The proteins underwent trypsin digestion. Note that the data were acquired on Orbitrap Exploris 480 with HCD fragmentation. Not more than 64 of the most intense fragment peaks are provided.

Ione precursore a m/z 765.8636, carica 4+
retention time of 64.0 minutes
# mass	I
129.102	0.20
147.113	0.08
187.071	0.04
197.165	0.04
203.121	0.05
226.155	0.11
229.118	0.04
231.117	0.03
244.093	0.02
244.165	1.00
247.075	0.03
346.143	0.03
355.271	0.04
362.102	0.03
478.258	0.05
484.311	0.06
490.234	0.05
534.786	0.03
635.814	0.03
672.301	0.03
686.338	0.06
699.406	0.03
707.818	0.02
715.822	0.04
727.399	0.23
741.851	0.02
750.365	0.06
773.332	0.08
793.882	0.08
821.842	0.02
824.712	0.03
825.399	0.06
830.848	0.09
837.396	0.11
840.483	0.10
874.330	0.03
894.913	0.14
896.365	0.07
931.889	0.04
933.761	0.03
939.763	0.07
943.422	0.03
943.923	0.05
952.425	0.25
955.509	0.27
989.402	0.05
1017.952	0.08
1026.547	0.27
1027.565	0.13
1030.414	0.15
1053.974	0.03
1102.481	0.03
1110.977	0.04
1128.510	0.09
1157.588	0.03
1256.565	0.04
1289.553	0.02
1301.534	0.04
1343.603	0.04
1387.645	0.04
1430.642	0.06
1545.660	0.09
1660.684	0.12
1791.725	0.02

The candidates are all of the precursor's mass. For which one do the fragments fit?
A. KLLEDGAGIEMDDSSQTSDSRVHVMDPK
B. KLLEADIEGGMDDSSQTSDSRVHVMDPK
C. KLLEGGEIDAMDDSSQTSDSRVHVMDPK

C
Matched b and y ions: 20 for A, 19 for B and 24 for C.

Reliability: 99%
Peak annotations: y1 = 147.11, y2 = 244.17, y4 = 490.23, y9^2 = 534.79, y11^2 = 635.81, y12^2 = 686.34, y13^2 = 750.37, y14^2 = 793.88, y15^2 = 837.40, y16^2 = 894.91, y17^2 = 952.43, y18^2 = 1017.95, y20^2 = 1110.98, b3 = 355.27, b4 = 484.31, b7 = 727.40, b8 = 840.48, b9 = 955.51, b9^2 = 478.26, b10 = 1026.55, b11 = 1157.59, b13 = 1387.65, b23^3 = 824.71, b26^3 = 939.76, y1-H2O = 129.10, y2-H2O = 226.16, y13-NH3^2 = 741.85, y17-H2O^2 = 943.42, a7 = 699.41, internal EG = 187.07, internal VM-CO = 203.12, internal ID = 229.12, internal VM = 231.12, internal EGG = 244.09, internal MD = 247.08, internal VMD = 346.14, internal MDD = 362.10, y17-H2O^2 13C = 943.92